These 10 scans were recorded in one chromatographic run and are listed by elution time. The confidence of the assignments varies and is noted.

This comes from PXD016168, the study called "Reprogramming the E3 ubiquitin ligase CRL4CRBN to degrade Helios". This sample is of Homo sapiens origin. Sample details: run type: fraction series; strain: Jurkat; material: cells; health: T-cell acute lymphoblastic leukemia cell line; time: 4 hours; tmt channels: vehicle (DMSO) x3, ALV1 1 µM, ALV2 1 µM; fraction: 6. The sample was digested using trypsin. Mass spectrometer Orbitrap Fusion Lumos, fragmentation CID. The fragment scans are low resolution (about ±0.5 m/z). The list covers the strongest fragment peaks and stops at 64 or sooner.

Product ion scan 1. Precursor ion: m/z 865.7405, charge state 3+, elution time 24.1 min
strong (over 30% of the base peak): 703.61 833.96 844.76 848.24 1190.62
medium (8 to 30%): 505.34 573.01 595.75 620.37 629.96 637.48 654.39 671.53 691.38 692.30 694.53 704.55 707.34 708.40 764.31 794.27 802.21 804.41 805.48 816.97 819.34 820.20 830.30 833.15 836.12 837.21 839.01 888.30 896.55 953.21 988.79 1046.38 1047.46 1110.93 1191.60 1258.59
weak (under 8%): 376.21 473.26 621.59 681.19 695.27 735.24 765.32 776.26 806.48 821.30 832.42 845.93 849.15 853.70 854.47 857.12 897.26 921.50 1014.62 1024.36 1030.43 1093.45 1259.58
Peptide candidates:
  [+229.1629]-SVTHC[+57.0215]SENNM[+15.9949]PSSDLADEK[+229.1629] [very strong, 99%]
Precursor mass error: +0.1 ppm | Protein's organism: Homo sapiens | Order taken from the database: S1-H4, C5-S6, S12-D14
Marked peaks: b_10++ = 703.61 | y_13++ = 848.24 | y_9 = 1190.62 | b_13++ or y_13-H2O++ = 839.01 | y_9 isotope = 1191.60 | y_4 = 691.38 | b_16++ = 988.79 | b_17++ = 1046.38 | y_3 = 620.37 | b_15++ = 953.21 | y_5 = 804.41 | b_8++ = 573.01 | b_9++ = 629.96 | b_14++ = 896.55 | y_2 = 505.34 | b_9 = 1258.59 | b_4 = 654.39 | y_9++ = 595.75 | b_10-H2O++ = 694.53 | b_18++ = 1110.93 | y_5 isotope = 805.48 | y_1 = 376.21 | y_8 = 1093.45 | b_7 = 1030.43 | b_9 isotope = 1259.58

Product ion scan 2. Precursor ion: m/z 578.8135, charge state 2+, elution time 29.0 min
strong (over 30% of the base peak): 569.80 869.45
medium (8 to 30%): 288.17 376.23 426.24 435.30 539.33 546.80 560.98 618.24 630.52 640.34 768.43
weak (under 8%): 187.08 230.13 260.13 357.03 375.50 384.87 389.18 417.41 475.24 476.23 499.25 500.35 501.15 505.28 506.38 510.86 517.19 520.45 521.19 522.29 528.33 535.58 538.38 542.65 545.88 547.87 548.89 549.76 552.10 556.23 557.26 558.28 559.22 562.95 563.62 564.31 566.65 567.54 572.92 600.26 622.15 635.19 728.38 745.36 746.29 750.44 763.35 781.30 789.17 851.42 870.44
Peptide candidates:
  TWTQTYK[+229.1629] [very strong, 99%]
Precursor mass error: -0.2 ppm | Protein's organism: Homo sapiens | Order taken from the database: none
Marked peaks: prec-H2O++ = 569.80 | y_5 = 869.45 | y_2 = 539.33 | y_1 = 376.23 | y_3 = 640.34 | y_5-H2O++ = 426.24 | b_2 = 288.17 | y_5++ = 435.30 | y_4 = 768.43 | b_5 = 618.24 | b_6 = 781.30 | b_6-H2O = 763.35 | b_5-H2O = 600.26 | a_2 = 260.13 | b_4-H2O = 499.25 | b_3 = 389.18 | y_6++ = 528.33 | b_4 = 517.19 | y_5 isotope = 870.44 | b_4-H2O isotope = 500.35

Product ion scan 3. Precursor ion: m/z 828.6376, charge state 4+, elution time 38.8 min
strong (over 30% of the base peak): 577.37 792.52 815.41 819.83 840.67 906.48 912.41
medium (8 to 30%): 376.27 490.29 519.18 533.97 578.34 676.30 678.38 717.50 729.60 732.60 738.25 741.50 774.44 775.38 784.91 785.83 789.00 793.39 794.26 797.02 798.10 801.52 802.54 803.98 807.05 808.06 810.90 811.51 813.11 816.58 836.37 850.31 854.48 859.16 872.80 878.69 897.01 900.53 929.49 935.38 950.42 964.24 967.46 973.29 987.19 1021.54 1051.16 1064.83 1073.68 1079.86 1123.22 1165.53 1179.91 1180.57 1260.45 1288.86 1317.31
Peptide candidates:
  [+229.1629]-ADM[+15.9949]LC[+57.0215]NSQSNDILQHQGSNC[+57.0215]GGTSNK[+229.1629] isolated at M+1 [very strong, 98%]
Protein's organism: Homo sapiens | Order taken from the database: A1-L4, S7-Q8, S9-N10, D11-I12, Q14-H15
Marked peaks: y_6 = 792.52 | y_3 = 577.37 | y_15-H2O++ = 906.48 | y_2 = 490.29 | b_18++ = 1123.22 | b_20++ = 1260.45 | b_17++ = 1079.86 | y_16++ = 973.29 | b_16++ = 1051.16 | y_14++ = 859.16 | y_6 isotope = 793.39 | b_21++ = 1288.86 | y_18++ = 1073.68 | y_1 = 376.27 | b_6 = 950.42 | b_4 = 676.30 | y_3 isotope = 578.34 | y_4 = 678.38 | y_6-H2O = 774.44 | b_13++ = 854.48 | b_15++ = 987.19 | b_5 = 836.37 | b_8 = 1165.53 | b_22++ = 1317.31 | b_19++ = 1179.91 | y_5-H2O = 717.50 | y_8++ = 533.97

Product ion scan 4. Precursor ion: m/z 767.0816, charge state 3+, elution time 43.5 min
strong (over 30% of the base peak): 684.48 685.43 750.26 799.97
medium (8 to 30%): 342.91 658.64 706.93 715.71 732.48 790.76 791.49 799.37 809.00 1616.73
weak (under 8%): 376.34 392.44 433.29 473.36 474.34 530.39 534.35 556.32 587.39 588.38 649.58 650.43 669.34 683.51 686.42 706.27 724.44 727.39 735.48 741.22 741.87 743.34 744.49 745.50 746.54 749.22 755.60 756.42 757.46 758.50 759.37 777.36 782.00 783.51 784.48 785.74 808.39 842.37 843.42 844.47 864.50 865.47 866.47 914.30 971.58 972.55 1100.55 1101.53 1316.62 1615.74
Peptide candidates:
  [+229.1629]-PTQSISQENTNSVPGGPK[+229.1629] [very strong, 99%]
Precursor mass error: +0.4 ppm | Protein's organism: Homo sapiens | Order taken from the database: P1-Q3, S4-I5, N9-T10
Marked peaks: y_5 = 684.48 | y_5 isotope = 685.43 | b_12-H2O++ = 750.26 | b_13-H2O++ = 799.37 | y_5++ = 342.91 | b_11++ = 715.71 | b_10++ = 658.64 | b_5 = 756.42 | b_10-H2O++ = 649.58 | b_13++ = 808.39 | y_2 = 473.36 | b_5 isotope = 757.46 | b_13 = 1615.74 | b_16++ = 914.30 | y_4 = 587.39 | b_3 = 556.32 | b_8 = 1100.55 | b_6 = 843.42 | y_3 = 530.39 | b_7 = 971.58 | b_8 isotope = 1101.53 | y_6 = 783.51 | y_1 = 376.34 | y_6++ = 392.44 | y_2 isotope = 474.34 | y_4 isotope = 588.38 | b_7 isotope = 972.55 | b_6 isotope = 844.47

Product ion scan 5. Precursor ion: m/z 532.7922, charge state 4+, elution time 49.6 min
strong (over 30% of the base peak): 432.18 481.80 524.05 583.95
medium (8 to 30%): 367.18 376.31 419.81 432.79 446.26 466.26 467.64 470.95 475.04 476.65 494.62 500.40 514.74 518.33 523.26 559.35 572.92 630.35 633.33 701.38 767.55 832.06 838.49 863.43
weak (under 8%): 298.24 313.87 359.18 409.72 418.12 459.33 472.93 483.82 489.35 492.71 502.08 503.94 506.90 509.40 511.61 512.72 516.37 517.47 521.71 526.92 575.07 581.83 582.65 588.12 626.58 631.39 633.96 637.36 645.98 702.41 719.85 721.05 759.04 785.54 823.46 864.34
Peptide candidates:
  [+229.1629]-HVED[-18.0106]GNVTVQHAALSALR [strong, 85%]
  none of these [very weak, 15%]
Precursor mass error: +0.4 ppm | Protein's organism: Homo sapiens | Order taken from the database: D4-N6, T8-V9, A16-R18
Marked peaks: y_11++ = 583.95 | b_6++ = 432.18 | b_7++ = 481.80 | b_13+++ = 524.05 | y_6 = 630.35 | y_7 = 701.38 | y_8++ = 419.81 | y_12++ = 633.33 | b_1 = 367.18 | y_5 = 559.35 | y_15++ = 767.55 | y_16++ = 832.06 | y_4 = 446.26 | b_6 = 863.43 | y_8 = 838.49 | b_9-H2O++ = 572.92 | b_2 = 466.26 | y_9++ = 483.82 | b_13++ = 785.54 | y_6 isotope = 631.39 | y_7 isotope = 702.41 | b_9++ = 581.83 | y_3 = 359.18 | b_6 isotope = 864.34

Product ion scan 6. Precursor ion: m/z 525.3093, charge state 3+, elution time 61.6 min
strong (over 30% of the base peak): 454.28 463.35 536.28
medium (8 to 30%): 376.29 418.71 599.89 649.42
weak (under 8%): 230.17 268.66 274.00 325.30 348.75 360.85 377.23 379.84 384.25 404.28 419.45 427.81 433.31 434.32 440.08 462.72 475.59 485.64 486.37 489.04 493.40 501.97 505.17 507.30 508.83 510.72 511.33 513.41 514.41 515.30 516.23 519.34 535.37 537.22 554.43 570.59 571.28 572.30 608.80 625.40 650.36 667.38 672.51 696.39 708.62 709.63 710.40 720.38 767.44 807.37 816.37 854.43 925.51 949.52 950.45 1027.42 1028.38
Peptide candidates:
  [+229.1629]-AGAPVAASALC[+57.0215]K[+229.1629] [very strong, 99%]
Precursor mass error: -0.2 ppm | Protein's organism: Homo sapiens | Order taken from the database: A1-A6
Marked peaks: b_9-H2O++ = 454.28 | b_9++ = 463.35 | y_2 = 536.28 | y_3 = 649.42 | y_1 = 376.29 | b_8-H2O++ = 418.71 | b_11++ or y_10-H2O++ = 599.89 | b_8++ = 427.81 | b_7++ = 384.25 | y_3++ = 325.30 | y_2 isotope = 537.22 | b_9 = 925.51 | b_6++ = 348.75 | y_5++ = 404.28 | y_4 = 720.38 | b_7 = 767.44 | y_3 isotope = 650.36 | y_4++ = 360.85 | b_6 = 696.39 | y_1 isotope = 377.23

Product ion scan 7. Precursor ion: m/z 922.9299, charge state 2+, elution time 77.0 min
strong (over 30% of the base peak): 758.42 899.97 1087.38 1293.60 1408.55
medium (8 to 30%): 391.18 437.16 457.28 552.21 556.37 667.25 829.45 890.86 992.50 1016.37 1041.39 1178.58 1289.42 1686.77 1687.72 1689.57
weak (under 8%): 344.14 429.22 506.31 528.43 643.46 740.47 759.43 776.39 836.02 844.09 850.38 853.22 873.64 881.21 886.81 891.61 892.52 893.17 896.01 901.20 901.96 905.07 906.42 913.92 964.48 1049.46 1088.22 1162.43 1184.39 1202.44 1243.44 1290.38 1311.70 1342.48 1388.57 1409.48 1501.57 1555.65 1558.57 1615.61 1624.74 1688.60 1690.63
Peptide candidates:
  [+229.1629]-GGLVSDAYGEDDFS[+27.9949]R [strong, 85%]
  none of these [very weak, 15%]
Precursor mass error: +1.4 ppm | Protein's organism: Homo sapiens | Order taken from the database: S14-R15
Marked peaks: b_6 = 758.42 | y_9 = 1087.38 | b_11 = 1293.60 | b_12 = 1408.55 | y_4 = 552.21 | y_11 = 1289.42 | b_10 = 1178.58 | y_3 = 437.16 | b_7 = 829.45 | b_4 = 556.37 | b_8 = 992.50 | b_3 = 457.28 | y_8 = 1016.37 | y_5 = 667.25 | y_7 = 853.22 | prec-H2O++ = 913.92 | y_12 = 1388.57 | a_3 = 429.22 | b_5 = 643.46 | y_10 = 1202.44 | b_2 = 344.14 | b_12 isotope = 1409.48 | y_9 isotope = 1088.22 | b_13 = 1555.65 | a_4 = 528.43 | b_6 isotope = 759.43 | b_9 = 1049.46 | y_11 isotope = 1290.38 | y_14 = 1558.57 | b_6-H2O = 740.47 | a_8 = 964.48 | y_10-H2O = 1184.39 | y_13 = 1501.57

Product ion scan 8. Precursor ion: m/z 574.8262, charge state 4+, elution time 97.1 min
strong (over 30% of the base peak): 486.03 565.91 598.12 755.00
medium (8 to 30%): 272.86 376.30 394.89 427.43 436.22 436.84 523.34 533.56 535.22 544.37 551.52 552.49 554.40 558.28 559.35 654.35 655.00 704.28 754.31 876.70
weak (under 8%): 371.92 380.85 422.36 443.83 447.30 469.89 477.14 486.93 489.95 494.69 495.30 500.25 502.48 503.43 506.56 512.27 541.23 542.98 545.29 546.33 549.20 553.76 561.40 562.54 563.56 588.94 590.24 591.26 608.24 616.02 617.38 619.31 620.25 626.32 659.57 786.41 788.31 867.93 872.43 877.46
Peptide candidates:
  [+229.1629]-M[+15.9949]VNPTTVLESPHSLPAK[+229.1629] isolated at M+1 [very strong, 99%]
Protein's organism: Homo sapiens | Order taken from the database: M1-N3, P4-T5, S10-L14
Marked peaks: y_9++ = 598.12 | y_11++ = 704.28 | b_8++ = 551.52 | y_3 = 544.37 | y_10++ = 654.35 | b_14++ = 876.70 | y_8++ = 533.56 | b_5++ = 394.89 | y_10+++ = 436.84 | y_3++ = 272.86 | y_12++ = 754.31 | y_1 = 376.30 | b_3 = 590.24 | y_3 isotope = 545.29 | y_2 = 447.30 | b_3 isotope = 591.26 | b_5 = 788.31

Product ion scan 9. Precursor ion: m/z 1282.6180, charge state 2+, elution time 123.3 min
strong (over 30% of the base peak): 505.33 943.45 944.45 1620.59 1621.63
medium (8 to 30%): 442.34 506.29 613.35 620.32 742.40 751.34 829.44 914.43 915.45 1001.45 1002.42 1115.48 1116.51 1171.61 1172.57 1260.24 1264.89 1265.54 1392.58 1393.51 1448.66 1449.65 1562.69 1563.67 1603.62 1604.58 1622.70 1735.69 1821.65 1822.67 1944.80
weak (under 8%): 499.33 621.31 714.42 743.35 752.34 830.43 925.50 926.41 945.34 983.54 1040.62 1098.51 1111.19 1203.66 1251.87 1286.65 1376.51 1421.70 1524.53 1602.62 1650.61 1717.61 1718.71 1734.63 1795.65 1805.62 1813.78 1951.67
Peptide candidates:
  [+229.1629]-LVGGGESNPMN[+0.9840]YNSYMDEK[+229.1629] [weak, 50%]
  [+229.1629]-LVGGGESNPMNYN[+0.9840]SYMDEK[+229.1629] [very weak, 35%]
  none of these [very weak, 15%]
Protein's organism: Homo sapiens
Marked peaks (best match): y_11 = 1621.63 | b_8 = 943.45 | y_2 = 505.33 | b_8 isotope = 944.45 | y_7 = 1115.48 | b_6 = 742.40 | y_13 = 1822.67 | y_9 = 1393.51 | y_6 = 1001.45 | y_7 isotope = 1116.51 | b_13 = 1563.67 | y_12 = 1735.69 | b_7 = 829.44 | b_12 = 1449.65 | b_10 = 1171.61 | y_4 = 751.34 | y_6 isotope = 1002.42 | y_11-H2O = 1603.62 | y_5 = 914.43 | b_10 isotope = 1172.57 | y_3 = 620.32 | b_16 = 1944.80 | y_2 isotope = 506.29 | y_11 isotope = 1622.70 | b_2 = 442.34 | b_5 = 613.35 | y_11-H2O isotope = 1604.58 | b_6 isotope = 743.35 | b_7 isotope = 830.43 | b_8-NH3 = 926.41 | b_15 = 1813.78 | y_4 isotope = 752.34 | y_6-H2O = 983.54 | y_12-NH3 = 1718.71 | b_14 = 1650.61 | b_11 = 1286.65 | b_3 = 499.33 | b_15-H2O = 1795.65 | y_7-NH3 = 1098.51 | y_14 = 1951.67 | y_10 = 1524.53 | a_6 = 714.42 | y_9-NH3 = 1376.51 | b_9 = 1040.62 | y_12-H2O = 1717.61 | b_8-H2O = 925.50 | a_12 = 1421.70 | y_13-NH3 = 1805.62

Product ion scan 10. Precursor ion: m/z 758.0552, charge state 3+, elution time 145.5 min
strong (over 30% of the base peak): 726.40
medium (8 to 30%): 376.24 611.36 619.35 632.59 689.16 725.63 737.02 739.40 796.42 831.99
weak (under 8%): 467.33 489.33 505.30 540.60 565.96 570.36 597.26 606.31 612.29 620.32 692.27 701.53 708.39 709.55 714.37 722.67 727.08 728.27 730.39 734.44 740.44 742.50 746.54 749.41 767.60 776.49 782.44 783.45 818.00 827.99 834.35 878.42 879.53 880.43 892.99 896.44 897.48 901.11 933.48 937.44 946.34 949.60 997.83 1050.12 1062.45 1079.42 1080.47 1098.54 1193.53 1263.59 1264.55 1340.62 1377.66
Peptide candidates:
  NFAC[+57.0215]LTTGDVIAINYNEK[+229.1629] [very strong, 99%]
Precursor mass error: +1.3 ppm | Protein's organism: Homo sapiens | Order taken from the database: N1-L5, T6-V10
Marked peaks: b_12++ = 632.59 | y_1 = 376.24 | b_14-H2O++ = 737.02 | y_3 = 619.35 | b_13++ or b_6-H2O = 689.16 | y_2 = 505.30 | y_5 = 896.44 | y_4 = 782.44 | y_7 = 1080.47 | b_12 = 1263.59 | y_5-H2O = 878.42 | y_3 isotope = 620.32 | b_10 = 1079.42 | b_5 = 606.31